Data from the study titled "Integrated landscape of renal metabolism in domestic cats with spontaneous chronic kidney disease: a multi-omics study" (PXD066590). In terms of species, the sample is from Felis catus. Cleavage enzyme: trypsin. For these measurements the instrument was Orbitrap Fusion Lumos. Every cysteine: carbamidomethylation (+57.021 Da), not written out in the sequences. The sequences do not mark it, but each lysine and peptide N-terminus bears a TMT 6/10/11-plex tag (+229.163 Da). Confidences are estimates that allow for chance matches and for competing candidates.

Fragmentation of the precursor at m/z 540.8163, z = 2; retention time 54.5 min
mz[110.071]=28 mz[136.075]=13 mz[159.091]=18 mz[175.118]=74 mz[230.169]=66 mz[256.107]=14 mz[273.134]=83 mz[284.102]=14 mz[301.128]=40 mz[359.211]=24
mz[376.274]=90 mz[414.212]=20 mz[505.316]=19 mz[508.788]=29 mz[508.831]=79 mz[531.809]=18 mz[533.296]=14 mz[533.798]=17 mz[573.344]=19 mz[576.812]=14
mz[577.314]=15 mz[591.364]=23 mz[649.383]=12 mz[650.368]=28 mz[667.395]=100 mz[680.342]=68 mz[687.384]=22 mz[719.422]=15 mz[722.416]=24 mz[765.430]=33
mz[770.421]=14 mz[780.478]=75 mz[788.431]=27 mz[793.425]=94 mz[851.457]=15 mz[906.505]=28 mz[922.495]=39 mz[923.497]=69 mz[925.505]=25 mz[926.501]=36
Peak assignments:
mz,ion
136.075,immonium Y
175.118,y1
230.169,whole tag
359.211,b1
531.809,precursor-H2O++
680.342,b4
722.416,y6
765.430,a5
793.425,b5
906.505,b6
Plausible peptides:
1. ETYGLLR (prob. 90%)
Modifications: only the fixed ones
Molecular formula: C46[13C]4H82N11[15N]O14
Share of listed intensity explained: 30%
Bond coverage: 4 of 6
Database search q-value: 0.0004
Protein's organism: Felis catus
Precursor neutral mass: 1079.618 Da
Residues whose order the peaks leave open: T2-G4